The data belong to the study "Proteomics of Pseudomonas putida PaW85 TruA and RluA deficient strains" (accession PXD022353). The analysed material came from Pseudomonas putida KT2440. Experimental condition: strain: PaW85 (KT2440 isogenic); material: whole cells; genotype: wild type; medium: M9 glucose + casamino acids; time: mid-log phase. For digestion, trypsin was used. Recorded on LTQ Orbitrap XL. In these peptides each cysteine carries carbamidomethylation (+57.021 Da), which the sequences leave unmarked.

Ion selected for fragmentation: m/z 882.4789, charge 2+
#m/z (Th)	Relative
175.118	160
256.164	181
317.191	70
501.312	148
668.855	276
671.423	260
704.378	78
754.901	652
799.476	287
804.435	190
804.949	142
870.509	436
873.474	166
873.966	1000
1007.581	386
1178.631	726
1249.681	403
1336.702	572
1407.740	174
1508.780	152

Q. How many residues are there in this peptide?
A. It contains 19 residues.

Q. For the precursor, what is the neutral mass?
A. 1762.943 Da, calculated as (m/z − 1.00728) × 2.

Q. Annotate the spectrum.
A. 175.118: y1 +R | 317.191: y3 +AA | 501.312: y5 +AL | 671.423: y7 +GL | 799.476: y8 +Q | 870.509: y9 +A | 1007.581: y10 +H | 1178.631: y12 +GN | 1249.681: y13 +A | 1336.702: y14 +S | 668.855: y14^2 | 1407.740: y15 +A | 704.378: y15^2 | 1508.780: y16 +T | 754.901: y16^2 | 804.435: y17^2 +V | 256.164: b3 +GVV | 873.474: prec-H2O^2 | 873.966: prec-NH3^2

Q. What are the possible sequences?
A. GVVTASAGNHAQGLALAAR
Reliability: firm

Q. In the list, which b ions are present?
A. b3.

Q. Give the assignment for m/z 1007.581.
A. m/z 1007.581 is identified as y10, representing the last 10 residues (HAQGLALAAR), charge 1+.

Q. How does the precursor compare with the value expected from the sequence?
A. Calculation gives m/z 882.4792, hence an error of -0.3 ppm.

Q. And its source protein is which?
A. L-threonine dehydratase (ilvA-II, Q88CN1), residues 70 to 88.